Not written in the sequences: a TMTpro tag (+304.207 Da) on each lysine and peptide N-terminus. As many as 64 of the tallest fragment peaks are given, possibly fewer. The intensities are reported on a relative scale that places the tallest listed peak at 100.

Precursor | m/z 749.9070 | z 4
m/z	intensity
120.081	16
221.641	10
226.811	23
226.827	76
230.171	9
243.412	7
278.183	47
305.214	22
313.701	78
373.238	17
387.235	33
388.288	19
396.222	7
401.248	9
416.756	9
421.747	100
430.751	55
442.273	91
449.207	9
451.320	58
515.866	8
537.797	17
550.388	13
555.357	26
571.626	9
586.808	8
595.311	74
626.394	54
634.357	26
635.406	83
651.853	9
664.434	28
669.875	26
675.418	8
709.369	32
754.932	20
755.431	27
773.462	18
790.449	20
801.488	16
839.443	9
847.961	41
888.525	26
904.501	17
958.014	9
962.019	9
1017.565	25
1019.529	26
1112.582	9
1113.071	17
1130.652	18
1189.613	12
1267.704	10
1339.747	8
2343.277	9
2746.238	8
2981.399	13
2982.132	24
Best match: HLAFSVDDIDAAVAHLESHNVK
How sure: 0.99
Elemental formula: C121[13C]14H212N32[15N]4O40 | Mass error: -0.8 ppm | Intensity explained: 75% | Backbone bonds with an ion: 20 of 21 | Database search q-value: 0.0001 | Order not fixed by the main ion series: A12-V13
Fragment assignments: 120.08 immonium F, 221.64 b1++, 278.18 b2++, 305.21 intact tag, 313.70 b3++, 387.24 b4++, 401.25 y4++, 421.75 b5-H2O++, 430.75 b5++, 442.27 b1, 449.21 internal FSVD, 451.32 y1, 537.80 b7++, 550.39 y2, 555.36 b2, 595.31 b8++, 626.39 b3, 634.36 y8++, 651.85 b9++, 664.43 y3, 669.88 y9++, 709.37 b10++, 754.93 y11++, 755.43 y11++ M+1, 773.46 b4, 790.45 y12++, 801.49 y4, 839.44 y13-NH3++, 847.96 y13++, 888.53 y5, 904.50 y14++, 962.02 y15++, 1017.57 y6, 1019.53 y16++, 1112.58 y18++, 1130.65 y7, 1189.61 b8, 1267.70 y8

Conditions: Digestion of the proteins employed trypsin. Instrument | Orbitrap Fusion Lumos.